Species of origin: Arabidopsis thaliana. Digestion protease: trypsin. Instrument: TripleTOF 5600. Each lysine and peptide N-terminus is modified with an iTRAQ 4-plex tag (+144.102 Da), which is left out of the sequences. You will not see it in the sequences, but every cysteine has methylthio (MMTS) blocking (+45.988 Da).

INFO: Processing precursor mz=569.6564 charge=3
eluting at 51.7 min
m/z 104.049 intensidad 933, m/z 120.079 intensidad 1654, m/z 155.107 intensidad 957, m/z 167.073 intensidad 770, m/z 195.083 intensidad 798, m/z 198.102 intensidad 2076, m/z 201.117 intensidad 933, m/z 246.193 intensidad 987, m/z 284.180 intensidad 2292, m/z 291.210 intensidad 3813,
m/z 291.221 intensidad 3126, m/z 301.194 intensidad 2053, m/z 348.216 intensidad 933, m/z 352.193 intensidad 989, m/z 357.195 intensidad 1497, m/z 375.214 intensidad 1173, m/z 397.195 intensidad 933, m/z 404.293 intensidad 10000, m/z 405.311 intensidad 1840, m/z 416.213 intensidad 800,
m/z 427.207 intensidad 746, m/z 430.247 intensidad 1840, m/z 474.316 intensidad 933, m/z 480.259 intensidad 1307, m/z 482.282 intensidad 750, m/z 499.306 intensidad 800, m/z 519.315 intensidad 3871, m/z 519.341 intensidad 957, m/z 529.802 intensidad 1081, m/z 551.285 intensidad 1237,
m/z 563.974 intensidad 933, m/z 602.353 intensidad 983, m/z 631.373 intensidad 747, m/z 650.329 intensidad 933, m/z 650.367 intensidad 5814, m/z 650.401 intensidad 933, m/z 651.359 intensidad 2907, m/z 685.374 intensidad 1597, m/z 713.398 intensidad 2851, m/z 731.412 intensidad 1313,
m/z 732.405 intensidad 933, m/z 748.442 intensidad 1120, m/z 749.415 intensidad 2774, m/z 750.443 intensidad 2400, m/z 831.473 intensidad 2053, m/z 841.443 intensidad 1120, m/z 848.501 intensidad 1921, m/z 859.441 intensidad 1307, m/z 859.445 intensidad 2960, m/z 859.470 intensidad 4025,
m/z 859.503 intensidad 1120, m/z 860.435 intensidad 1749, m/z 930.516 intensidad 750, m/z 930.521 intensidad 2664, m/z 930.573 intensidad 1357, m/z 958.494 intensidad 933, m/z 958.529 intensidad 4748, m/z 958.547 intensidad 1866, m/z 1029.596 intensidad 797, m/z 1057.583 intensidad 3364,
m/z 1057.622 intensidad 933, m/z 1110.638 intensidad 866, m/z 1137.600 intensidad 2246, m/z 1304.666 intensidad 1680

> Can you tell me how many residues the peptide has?
Residues: 12.

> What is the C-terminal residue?
The residue is lysine (K).

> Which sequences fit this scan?
RPTMTQVVMDLK
Posterior probability: 0.99

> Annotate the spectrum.
291.210,y1
404.293,y2
519.315,y3
650.367,y4
375.214,y5++
848.501,y6
499.306,b3
731.412,b5
859.470,b6
958.529,b7
1057.583,b8
732.405,y5-NH3
831.473,y6-NH3
958.547,y7-H2O
480.259,y7-NH3++
482.282,b3-NH3
713.398,b5-H2O
357.195,b5-H2O++
841.443,b6-H2O
930.521,a7
1029.596,a8
563.974,parent-NH3+++